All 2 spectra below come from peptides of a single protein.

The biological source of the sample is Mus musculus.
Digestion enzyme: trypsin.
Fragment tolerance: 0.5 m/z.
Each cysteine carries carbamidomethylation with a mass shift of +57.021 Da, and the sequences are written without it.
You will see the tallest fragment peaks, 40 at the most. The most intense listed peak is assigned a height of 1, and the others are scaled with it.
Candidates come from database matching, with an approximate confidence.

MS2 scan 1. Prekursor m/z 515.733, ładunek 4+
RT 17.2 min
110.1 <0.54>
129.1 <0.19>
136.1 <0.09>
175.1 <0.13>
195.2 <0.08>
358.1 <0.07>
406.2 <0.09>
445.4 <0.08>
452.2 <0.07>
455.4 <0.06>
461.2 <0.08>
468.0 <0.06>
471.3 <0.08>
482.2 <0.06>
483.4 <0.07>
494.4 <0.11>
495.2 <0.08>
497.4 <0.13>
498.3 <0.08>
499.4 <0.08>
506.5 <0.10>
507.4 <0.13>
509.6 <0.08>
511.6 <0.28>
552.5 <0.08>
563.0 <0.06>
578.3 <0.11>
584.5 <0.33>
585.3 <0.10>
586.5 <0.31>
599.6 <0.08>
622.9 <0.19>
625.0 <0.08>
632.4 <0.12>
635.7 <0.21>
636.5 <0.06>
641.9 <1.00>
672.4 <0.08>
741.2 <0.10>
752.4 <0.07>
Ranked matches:
- HGDGGRHGDGYRYPESGSR 99%
Annotation:
| m/z | ion |
|---|---|
| 110.1 | immonium H |
| 136.1 | immonium Y |
| 175.1 | y1 |
| 195.2 | b2 |
| 406.2 | y4 |
| 445.4 | b9++ |
| 494.4 | y13+++ |
| 509.6 | b14+++ |
| 511.6 | precursor-H2O++++ |
| 584.5 | y16+++ |
| 586.5 | y10++ |
| 622.9 | y17+++ |
| 632.4 | y6 |
| 641.9 | y18+++ |
| 672.4 | y12++ |
| 741.2 | y13++ |

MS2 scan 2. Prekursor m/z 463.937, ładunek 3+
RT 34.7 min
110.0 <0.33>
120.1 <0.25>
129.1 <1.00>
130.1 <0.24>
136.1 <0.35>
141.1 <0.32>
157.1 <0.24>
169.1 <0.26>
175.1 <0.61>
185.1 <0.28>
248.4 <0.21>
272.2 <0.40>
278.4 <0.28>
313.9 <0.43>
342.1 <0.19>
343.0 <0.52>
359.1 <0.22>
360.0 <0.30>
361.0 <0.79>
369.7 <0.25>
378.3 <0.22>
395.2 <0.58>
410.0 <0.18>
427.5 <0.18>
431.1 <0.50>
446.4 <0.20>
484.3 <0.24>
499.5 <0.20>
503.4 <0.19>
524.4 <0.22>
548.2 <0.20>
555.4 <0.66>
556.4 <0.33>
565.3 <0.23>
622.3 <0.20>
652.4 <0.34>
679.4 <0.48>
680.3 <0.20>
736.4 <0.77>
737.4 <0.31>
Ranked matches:
- GKKLNIGGGGLGYR 99%
Annotation:
| m/z | ion |
|---|---|
| 136.1 | immonium Y |
| 169.1 | b2-NH3 |
| 175.1 | y1 |
| 378.3 | y3-NH3 |
| 395.2 | y3 |
| 427.5 | b4 |
| 524.4 | b5-NH3 |
| 548.2 | y5-NH3 |
| 565.3 | y5 |
| 622.3 | y6 |
| 679.4 | y7 |
| 680.3 | y7 13C |
| 736.4 | y8 |
| 737.4 | y8 13C |

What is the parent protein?
ATP-dependent RNA helicase DDX42 (Ddx42, Q810A7).

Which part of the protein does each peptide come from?
GKKLNIGGGGLGYR (648-661), HGDGGRHGDGYRYPESGSR (829-847).

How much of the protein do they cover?
33 out of 929 residues (4%).